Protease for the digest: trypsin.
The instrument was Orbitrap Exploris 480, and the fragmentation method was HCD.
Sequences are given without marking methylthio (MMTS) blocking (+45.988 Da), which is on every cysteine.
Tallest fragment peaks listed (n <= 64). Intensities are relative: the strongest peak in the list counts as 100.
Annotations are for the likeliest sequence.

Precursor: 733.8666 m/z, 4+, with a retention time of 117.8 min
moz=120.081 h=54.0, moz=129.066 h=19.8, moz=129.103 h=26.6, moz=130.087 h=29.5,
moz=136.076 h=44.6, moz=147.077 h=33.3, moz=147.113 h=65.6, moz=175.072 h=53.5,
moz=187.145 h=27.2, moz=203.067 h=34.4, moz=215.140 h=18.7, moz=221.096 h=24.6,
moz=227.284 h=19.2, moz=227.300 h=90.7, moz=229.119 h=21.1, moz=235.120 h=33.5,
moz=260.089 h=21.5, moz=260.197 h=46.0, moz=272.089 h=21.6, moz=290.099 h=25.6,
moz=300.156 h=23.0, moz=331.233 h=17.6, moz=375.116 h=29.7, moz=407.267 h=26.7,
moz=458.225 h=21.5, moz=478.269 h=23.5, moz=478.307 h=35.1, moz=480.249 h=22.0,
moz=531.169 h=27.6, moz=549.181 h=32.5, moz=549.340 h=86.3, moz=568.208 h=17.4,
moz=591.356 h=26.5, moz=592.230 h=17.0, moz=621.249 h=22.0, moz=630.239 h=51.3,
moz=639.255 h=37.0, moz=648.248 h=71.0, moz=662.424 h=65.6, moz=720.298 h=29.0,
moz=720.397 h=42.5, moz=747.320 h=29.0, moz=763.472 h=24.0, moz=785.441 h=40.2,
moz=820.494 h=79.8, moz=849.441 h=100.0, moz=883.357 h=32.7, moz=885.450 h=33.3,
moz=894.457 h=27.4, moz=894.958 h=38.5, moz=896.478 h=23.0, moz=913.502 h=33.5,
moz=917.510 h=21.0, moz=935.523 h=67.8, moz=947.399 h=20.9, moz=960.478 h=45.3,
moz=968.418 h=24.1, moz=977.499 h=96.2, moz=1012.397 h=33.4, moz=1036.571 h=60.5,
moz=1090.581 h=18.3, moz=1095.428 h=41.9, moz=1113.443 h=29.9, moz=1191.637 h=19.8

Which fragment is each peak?
120.081 → imm(F)
129.103 → y1-18
130.087 → y1-17
147.077 → a2
147.113 → y1
175.072 → b2
187.145 → int IT-28
203.067 → int SD
215.140 → int IT
229.119 → int VE
235.120 → int PH
260.089 → int DSG
260.197 → y2
272.089 → b3-18
290.099 → b3
300.156 → int VEA
375.116 → int DSGD
407.267 → y3
478.307 → y4
531.169 → b6-18
549.181 → b6
549.340 → y5
630.239 → b7-18
639.255 → int PHMGES
648.248 → b7
662.424 → y6
747.320 → b8
763.472 → y7
820.494 → y8
885.450 → y17-18^2
894.457 → y17^2
894.958 → y17^2 M+1
917.510 → y9-18
935.523 → y9
947.399 → b10
1036.571 → y10

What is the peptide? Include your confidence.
{"SSDSGDVVEAVVPHMGESITDGTLAAFLK": "highly likely, 90%"}

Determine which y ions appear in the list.
y1, y2, y3, y4, y5, y6, y7, y8, y9, y10 and y17.

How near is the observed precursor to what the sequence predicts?
Using the theoretical m/z of 733.8616, one obtains an error of +6.9 ppm.

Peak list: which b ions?
b2, b3, b6, b7, b8 and b10.